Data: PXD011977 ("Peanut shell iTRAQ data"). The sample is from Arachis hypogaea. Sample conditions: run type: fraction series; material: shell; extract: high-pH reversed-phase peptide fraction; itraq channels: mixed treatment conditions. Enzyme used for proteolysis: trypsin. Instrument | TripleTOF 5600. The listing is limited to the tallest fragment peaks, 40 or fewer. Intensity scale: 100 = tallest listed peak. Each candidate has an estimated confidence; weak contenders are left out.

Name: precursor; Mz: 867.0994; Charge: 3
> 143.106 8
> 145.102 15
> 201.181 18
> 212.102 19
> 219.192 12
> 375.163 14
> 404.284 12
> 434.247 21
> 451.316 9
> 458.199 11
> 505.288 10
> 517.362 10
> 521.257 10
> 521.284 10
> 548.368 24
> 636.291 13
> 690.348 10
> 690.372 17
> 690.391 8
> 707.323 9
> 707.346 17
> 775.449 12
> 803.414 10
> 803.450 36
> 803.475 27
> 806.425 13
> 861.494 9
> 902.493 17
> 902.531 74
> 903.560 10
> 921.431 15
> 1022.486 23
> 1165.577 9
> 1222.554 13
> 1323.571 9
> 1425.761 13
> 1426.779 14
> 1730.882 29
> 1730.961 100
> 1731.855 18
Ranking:
1) (itraq8)-EAQGLVPNYTAETDVADSATSR, 99%
Molecular formula: C102[13C]7H175N30[15N]O42 | Theoretical neutral mass: 2598.2716 Da | Intensity explained: 36% | Bonds covered: 12 of 21 | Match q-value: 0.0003 | Protein match: Uncharacterized protein (Ahy_A02g007510, A0A445ECE1) | Protein positions: 135-156 | Residues the ladder does not order: Q3-G4, P7-Y9, A11-E12, D14-V15, S18-R22
Fragment assignments:
375.163 internal-PNY
434.247 b1
505.288 b2
521.257 y5
636.291 y6
690.372 b4
707.323 y7
803.450 b5
902.531 b6
921.431 y9
1022.486 y10
1222.554 y12
1323.571 y13